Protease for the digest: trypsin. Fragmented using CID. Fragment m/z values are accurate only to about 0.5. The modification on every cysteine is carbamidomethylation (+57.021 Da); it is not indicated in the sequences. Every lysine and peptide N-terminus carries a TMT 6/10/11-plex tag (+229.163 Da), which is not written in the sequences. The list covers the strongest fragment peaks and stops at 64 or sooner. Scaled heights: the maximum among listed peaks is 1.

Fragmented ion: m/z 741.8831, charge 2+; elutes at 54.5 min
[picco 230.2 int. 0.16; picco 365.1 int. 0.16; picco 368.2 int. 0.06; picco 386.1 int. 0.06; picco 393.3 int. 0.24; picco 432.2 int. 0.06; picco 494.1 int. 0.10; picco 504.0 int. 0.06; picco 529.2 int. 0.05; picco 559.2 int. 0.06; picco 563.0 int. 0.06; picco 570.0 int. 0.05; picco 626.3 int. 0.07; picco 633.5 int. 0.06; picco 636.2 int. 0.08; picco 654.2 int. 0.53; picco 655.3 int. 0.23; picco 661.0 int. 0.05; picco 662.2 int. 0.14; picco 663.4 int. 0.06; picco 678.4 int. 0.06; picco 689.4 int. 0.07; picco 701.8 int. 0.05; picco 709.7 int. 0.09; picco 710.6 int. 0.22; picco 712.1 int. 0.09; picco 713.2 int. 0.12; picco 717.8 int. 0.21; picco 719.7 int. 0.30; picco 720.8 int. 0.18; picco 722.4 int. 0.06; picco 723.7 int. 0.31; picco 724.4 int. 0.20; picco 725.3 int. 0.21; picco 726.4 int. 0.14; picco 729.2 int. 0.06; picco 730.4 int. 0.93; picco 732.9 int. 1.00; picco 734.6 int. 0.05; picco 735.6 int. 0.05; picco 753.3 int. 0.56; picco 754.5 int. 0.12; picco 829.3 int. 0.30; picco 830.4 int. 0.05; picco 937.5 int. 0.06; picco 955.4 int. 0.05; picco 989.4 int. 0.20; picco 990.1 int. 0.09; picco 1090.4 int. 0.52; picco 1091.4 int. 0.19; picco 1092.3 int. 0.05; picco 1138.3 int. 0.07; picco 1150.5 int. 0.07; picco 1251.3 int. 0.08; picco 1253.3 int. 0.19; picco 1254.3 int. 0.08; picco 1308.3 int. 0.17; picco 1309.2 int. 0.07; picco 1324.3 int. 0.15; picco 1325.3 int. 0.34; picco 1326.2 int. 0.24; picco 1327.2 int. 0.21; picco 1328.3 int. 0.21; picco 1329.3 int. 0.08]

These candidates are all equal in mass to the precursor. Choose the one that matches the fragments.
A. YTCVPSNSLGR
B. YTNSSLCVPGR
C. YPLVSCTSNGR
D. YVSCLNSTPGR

YTCVPSNSLGR, choice A. Matched b and y fragment ions: 14 for A, 7 for B, 4 for C and 4 for D.

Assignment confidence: high, 99%
Peak assignments: a1 = 365.1; b1 = 393.3; y4 = 432.2; b2 = 494.1; y5-17 = 529.2; a3 = 626.3; b3-18 = 636.2; b3 = 654.2; b3 isotope = 655.3; y7-17 = 713.2; a4 = 725.3; y7 = 730.4; prec-18^2+ = 732.9; b4 = 753.3; b4 isotope = 754.5; y8 = 829.3; y8 isotope = 830.4; b6 = 937.5; y9 = 989.4; y10 = 1090.4; y10 isotope = 1091.4; b8 = 1138.3